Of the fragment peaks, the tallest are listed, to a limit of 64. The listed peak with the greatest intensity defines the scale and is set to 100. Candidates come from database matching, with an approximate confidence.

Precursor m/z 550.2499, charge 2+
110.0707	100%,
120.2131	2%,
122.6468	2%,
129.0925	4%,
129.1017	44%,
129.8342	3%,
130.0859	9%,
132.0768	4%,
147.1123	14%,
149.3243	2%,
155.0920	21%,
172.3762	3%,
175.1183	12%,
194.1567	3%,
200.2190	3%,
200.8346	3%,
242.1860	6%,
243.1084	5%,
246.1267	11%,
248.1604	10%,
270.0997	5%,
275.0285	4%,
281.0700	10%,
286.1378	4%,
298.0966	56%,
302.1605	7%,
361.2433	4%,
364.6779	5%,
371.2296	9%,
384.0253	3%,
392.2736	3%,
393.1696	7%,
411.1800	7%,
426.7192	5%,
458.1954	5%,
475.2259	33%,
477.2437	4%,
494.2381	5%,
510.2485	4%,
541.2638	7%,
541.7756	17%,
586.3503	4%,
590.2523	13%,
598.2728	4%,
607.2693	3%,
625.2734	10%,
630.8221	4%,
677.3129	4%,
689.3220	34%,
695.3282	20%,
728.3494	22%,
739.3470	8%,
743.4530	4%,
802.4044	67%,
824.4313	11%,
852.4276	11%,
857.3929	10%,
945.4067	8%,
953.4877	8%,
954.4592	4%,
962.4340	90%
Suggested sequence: HC[Carbamidomethyl]IVDNGER
Estimated probability: 0.99
Not ruled out: none
PTMs: carbamidomethylation on C2 | Error: -2.2 ppm | Explained intensity: 56% | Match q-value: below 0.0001 | Protein match: Low-density lipoprotein receptor-related protein 2 (LRP2, P98164) | Taxon: Homo sapiens | Precursor neutral mass: 1098.485 Da | Residues whose order the peaks leave open: N6-E8
Peaks accounted for:
175.12: y1
475.23: y4
590.25: y5
689.32: y6
802.40: y7
962.43: y8
298.10: b2
411.18: b3
510.25: b4
625.27: b5
458.20: y4-NH3
945.41: y8-NH3
393.17: b3-H2O
607.27: b5-H2O
270.10: a2
110.07: immonium H

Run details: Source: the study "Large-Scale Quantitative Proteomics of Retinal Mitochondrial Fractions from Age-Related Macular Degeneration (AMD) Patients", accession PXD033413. Biological source: Homo sapiens. The sample: material: retinal pigment epithelium, organelle-enriched fraction; clinical group: early AMD (Minnesota Grading System stage 2). Digestion of the proteins employed trypsin. Acquired on Orbitrap Fusion Lumos.